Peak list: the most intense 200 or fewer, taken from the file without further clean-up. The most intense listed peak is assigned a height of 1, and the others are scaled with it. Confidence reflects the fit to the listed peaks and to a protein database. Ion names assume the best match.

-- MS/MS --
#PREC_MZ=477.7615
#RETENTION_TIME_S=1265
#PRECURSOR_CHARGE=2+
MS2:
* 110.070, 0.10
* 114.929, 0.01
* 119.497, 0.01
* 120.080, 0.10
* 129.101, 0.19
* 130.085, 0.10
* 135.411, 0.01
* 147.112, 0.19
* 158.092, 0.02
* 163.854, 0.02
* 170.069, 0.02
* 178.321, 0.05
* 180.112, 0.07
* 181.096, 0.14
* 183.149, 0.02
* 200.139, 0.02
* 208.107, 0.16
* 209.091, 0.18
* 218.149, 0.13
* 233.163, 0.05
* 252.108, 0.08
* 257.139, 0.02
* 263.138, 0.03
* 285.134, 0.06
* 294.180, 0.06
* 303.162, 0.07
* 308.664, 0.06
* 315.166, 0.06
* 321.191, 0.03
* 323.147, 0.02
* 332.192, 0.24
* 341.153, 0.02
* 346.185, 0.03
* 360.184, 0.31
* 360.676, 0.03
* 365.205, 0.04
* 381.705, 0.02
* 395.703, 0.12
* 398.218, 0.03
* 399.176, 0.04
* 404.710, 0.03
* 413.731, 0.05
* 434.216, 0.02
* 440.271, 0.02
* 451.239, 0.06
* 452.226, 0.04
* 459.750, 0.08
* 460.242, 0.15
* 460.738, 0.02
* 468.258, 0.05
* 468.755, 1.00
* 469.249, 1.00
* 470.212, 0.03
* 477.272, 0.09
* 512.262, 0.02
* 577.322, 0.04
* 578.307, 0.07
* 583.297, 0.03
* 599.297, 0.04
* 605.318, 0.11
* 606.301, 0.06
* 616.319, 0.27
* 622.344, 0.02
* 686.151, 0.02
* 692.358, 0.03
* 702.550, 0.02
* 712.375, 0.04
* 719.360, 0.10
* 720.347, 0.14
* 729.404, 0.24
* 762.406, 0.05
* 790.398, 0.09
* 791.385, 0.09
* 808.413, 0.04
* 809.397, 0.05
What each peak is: 110.07 imm. H; 120.08 imm. F; 129.10 y1-H2O; 130.09 y1-NH3; 147.11 y1; 200.14 y2-H2O; 208.11 b2-H2O; 209.09 b2-NH3; 218.15 y2; 252.11 internal HN; 257.14 internal FH-CO; 285.13 internal FH; 303.16 b5-H2O++; 308.66 y5++; 315.17 y3-NH3; 321.19 b3-H2O; 323.15 internal HNA; 332.19 y3; 360.18 b6-H2O++; 360.68 b6-NH3++; 365.21 y6++; 395.70 b7-H2O++; 398.22 internal LFH; 399.18 internal FHN; 404.71 b7++; 413.73 y7++; 451.24 y4-H2O; 452.23 y4-NH3; 468.26 b4-H2O; 468.76 parent-H2O++; 469.25 y4; 470.21 internal FHNA; 512.26 internal LFHN; 599.30 y5-NH3; 605.32 b5-H2O; 606.30 b5-NH3; 616.32 y5; 712.38 y6-NH3; 719.36 b6-H2O; 720.35 b6-NH3; 729.40 y6; 790.40 b7-H2O; 791.39 b7-NH3; 808.41 b7
Shortlist: {"QPLFHNAK": "very strong"}
Calculated monoisotopic mass: 953.5083 Da
Explained intensity: 82%
Bonds covered: 7 of 7
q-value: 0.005

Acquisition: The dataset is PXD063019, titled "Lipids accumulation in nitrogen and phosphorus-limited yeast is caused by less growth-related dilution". Species in the dataset: Yarrowia lipolytica and Rhodotorula toruloides. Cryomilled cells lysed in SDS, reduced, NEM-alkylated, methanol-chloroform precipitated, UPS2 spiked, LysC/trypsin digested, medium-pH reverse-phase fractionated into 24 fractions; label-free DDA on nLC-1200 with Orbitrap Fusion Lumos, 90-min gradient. Enzyme: trypsin. Fragmentation was done with HCD.